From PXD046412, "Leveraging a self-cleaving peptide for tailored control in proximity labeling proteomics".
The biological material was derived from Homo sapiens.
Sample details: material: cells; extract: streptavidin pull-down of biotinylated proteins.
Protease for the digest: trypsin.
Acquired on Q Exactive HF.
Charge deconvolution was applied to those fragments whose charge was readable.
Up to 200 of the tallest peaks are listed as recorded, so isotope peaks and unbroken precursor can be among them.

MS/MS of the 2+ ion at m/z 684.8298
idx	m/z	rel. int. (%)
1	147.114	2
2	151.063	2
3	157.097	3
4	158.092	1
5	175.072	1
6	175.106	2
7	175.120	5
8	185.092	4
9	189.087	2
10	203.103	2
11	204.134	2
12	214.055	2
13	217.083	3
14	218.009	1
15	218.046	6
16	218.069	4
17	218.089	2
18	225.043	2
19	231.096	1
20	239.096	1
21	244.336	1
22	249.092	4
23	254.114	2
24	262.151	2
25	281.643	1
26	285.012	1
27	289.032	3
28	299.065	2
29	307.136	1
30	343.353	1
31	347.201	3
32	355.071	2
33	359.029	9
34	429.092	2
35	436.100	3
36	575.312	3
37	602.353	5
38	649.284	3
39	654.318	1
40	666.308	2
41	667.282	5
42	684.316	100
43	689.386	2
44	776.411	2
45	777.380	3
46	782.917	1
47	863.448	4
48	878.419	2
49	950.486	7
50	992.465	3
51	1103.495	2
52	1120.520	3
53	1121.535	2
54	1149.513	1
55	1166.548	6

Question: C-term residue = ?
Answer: K, that is, lysine.

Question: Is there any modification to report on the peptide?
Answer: None.

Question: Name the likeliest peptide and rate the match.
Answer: TTSESSSSPSASLK (secure)

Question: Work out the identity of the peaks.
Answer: 147.114 y1 | 602.353 y6 | 689.386 y7 | 776.411 y8 | 863.448 y9 | 950.486 y10 | 1166.548 y12 | 203.103 b2 | 1149.513 y12-NH3 | 185.092 b2-H2O | 175.106 a2

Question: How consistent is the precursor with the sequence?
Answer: The error is +2.5 ppm, given a calculated m/z of 684.8281.

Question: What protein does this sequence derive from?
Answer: Integrator complex subunit 12 (INTS12, Q96CB8), residues 420 to 433.